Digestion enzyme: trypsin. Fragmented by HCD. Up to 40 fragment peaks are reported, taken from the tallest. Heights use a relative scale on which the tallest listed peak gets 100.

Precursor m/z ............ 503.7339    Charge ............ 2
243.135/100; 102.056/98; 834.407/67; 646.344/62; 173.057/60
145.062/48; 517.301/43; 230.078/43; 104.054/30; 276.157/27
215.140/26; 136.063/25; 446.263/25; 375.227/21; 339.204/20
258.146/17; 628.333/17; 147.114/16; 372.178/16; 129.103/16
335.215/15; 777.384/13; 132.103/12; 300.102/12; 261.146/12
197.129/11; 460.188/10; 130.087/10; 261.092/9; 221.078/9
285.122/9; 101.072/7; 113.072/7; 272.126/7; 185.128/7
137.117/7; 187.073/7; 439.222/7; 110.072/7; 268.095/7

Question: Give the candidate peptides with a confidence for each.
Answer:
- (carb)-EGMEAAVEK: 99%

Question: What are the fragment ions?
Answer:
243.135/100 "?"; 102.056/98 "imm E"; 834.407/67 "y8"; 646.344/62 "y6"; 173.057/60 "b1"
145.062/48 "a1"; 517.301/43 "y5"; 230.078/43 "b2"; 104.054/30 "imm M"; 276.157/27 "y2"
215.140/26 "?"; 136.063/25 "?"; 446.263/25 "y4"; 375.227/21 "y3"; 339.204/20 "?"
258.146/17 "y2-H2O"; 628.333/17 "y6-H2O"; 147.114/16 "y1"; 372.178/16 "?"; 129.103/16 "y1-H2O"
335.215/15 "?"; 777.384/13 "y7"; 132.103/12 "?"; 300.102/12 "?"; 261.146/12 "?"
197.129/11 "?"; 460.188/10 "?"; 130.087/10 "y1-NH3"; 261.092/9 "internal ME"; 221.078/9 "?"
285.122/9 "?"; 101.072/7 "?"; 113.072/7 "?"; 272.126/7 "internal EAA"; 185.128/7 "?"
137.117/7 "?"; 187.073/7 "?"; 439.222/7 "?"; 110.072/7 "?"; 268.095/7 "?"